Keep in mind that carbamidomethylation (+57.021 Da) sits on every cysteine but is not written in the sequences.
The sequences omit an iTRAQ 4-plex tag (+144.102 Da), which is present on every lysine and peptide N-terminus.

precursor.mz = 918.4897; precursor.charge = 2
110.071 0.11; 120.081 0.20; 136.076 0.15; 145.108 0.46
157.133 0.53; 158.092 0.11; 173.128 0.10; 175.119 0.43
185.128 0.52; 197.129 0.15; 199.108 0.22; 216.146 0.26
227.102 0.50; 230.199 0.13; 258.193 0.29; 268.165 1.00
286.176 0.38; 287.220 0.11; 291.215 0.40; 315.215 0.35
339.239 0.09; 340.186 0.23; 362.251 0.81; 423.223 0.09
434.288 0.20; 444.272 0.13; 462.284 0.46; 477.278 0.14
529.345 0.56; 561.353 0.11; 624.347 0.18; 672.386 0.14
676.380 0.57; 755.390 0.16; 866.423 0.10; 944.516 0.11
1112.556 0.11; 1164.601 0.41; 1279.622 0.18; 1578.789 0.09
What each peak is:
mz,ion
175.119,y1 +R
529.345,y5
944.516,y9
1164.601,y11 +GY
1279.622,y12 +D
1578.789,y14 +WL
258.193,b1 +L
444.272,b2 +W
672.386,b4 +LD
158.092,y1-NH3
230.199,a1
136.076,imm. Y
145.108,intact tag
Candidate sequences: {"LWLDGYSVNDAVALR": "confident, 99%"}
Modifications: only the fixed ones
Molecular formula: C81[13C]3H130N21[15N]O24
Calculated mass: 1834.9699 Da
Share of listed intensity explained: 28%
Backbone bonds with an ion: 7 of 14
Taxon: Mus musculus
Order not shown by the fragments: G5-Y6, S7-D10, A11-L14

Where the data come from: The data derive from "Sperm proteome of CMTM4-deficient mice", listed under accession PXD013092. The sample was obtained from Mus musculus. The sample: material: sperm; itraq mix: Cmtm4 knockout and wild type. Proteins were cut into peptides with trypsin. Spectra were acquired on Q Exactive.